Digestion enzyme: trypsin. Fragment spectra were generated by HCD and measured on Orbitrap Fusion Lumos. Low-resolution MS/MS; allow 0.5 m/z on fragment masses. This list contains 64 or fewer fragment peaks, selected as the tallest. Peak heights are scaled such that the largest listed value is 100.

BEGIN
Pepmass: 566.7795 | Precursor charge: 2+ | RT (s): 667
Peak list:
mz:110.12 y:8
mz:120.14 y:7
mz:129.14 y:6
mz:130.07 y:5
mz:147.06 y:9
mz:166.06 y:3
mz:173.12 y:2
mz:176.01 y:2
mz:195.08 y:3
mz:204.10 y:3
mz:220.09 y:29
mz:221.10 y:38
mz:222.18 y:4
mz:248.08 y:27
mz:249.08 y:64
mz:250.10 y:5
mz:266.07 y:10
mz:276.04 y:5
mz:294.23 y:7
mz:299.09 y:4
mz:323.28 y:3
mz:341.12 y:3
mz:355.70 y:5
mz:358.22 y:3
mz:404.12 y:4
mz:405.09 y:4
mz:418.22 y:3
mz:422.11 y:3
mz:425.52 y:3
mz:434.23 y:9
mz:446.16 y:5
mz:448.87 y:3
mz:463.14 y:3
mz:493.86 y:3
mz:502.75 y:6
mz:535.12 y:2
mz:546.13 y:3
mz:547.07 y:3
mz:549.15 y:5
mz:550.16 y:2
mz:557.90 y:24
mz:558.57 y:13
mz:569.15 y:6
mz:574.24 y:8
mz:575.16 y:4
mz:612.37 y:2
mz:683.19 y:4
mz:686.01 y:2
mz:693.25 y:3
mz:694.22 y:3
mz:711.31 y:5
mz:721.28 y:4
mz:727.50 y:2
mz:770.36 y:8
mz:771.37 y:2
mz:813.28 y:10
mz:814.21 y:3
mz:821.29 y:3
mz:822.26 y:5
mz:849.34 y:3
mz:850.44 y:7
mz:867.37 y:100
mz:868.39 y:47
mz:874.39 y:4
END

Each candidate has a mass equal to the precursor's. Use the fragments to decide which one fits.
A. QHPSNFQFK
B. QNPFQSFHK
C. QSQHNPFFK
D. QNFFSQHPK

A, which is QHPSNFQFK. The counts of b and y ions that match are 13 for A, 6 for B, 4 for C and 5 for D.

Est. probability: 0.99
Fragment matches: imm. H 110.12, imm. F 120.14, y1-H2O 129.14, y1 147.06, b2-H2O 248.08, b2-NH3 249.08, b2 266.07, y2 294.23, y7++ 434.23, y8++ 502.75, b5-H2O 546.13, precursor-H2O++ 557.90, precursor-NH3++ 558.57, b6-H2O 693.25, b6 711.31, y6 770.36, y6 isotope 771.37, b7-H2O 821.29, b7-NH3 822.26, y7-H2O 849.34, y7-NH3 850.44, y7 867.37, y7 isotope 868.39